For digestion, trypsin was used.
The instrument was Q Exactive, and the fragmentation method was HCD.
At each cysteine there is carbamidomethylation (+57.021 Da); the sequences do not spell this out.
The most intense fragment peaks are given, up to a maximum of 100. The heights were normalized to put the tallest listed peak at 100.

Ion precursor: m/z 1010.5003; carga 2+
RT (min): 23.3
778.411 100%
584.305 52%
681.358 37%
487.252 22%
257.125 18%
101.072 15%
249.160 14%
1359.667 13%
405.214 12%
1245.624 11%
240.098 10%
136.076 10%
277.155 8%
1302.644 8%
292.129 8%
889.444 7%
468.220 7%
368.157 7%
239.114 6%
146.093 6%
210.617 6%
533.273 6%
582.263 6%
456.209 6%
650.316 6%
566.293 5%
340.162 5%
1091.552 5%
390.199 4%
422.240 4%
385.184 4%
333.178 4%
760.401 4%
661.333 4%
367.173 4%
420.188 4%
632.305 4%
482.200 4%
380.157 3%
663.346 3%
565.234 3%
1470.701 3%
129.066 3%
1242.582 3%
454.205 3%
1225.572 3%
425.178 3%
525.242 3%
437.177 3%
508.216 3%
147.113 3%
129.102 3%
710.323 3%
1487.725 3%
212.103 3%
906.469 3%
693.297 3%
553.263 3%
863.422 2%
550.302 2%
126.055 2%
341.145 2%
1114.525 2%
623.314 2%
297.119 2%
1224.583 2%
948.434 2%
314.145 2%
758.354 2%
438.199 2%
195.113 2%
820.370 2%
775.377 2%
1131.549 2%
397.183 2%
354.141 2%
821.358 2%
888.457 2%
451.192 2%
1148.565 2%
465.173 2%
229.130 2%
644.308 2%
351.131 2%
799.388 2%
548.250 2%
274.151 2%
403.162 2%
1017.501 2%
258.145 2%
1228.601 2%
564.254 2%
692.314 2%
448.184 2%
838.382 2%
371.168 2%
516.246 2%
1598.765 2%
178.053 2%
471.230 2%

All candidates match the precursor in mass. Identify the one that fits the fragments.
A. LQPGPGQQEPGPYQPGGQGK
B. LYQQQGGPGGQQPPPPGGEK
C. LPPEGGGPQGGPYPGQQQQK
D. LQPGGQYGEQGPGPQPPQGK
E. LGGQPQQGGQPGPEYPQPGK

Answer B: LYQQQGGPGGQQPPPPGGEK.

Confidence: 0.99
Marked peaks: [(147.113, "y1 +K"), (333.178, "y3 +GE"), (390.199, "y4 +G"), (487.252, "y5 +P"), (584.305, "y6 +P"), (681.358, "y7 +P"), (778.411, "y8 +P"), (906.469, "y9 +Q"), (1091.552, "y11 +GQ"), (1148.565, "y12 +G"), (1245.624, "y13 +P"), (623.314, "y13++"), (1302.644, "y14 +G"), (1359.667, "y15 +G"), (1487.725, "y16 +Q"), (277.155, "b2 +LY"), (405.214, "b3 +Q"), (533.273, "b4 +Q"), (661.333, "b5 +Q"), (775.377, "b7 +GG"), (1114.525, "b11"), (1242.582, "b12 +Q"), (129.102, "y1-H2O"), (258.145, "y2-H2O"), (566.293, "y6-H2O"), (663.346, "y7-H2O"), (760.401, "y8-H2O"), (888.457, "y9-H2O"), (889.444, "y9-NH3"), (1017.501, "y10-NH3"), (1131.549, "y12-NH3"), (1228.601, "y13-NH3"), (1470.701, "y16-NH3"), (1598.765, "y17-NH3"), (799.388, "y17-H2O++"), (863.422, "y18-H2O++"), (516.246, "b4-NH3"), (644.308, "b5-NH3"), (758.354, "b7-NH3"), (1224.583, "b12-H2O"), (249.160, "a2"), (195.113, "int PP"), (212.103, "int GGP"), (229.130, "int QQ-CO"), (257.125, "int QQ"), (292.129, "int YQ"), (314.145, "int QQG"), (340.162, "int QGGP"), (341.145, "int PGGE"), (371.168, "int QQGG"), (385.184, "int QQQ"), (420.188, "int YQQ"), (438.199, "int PPGGE"), (468.220, "int PGGQQ"), (548.250, "int YQQQ"), (101.072, "imm Q"), (136.076, "imm Y")]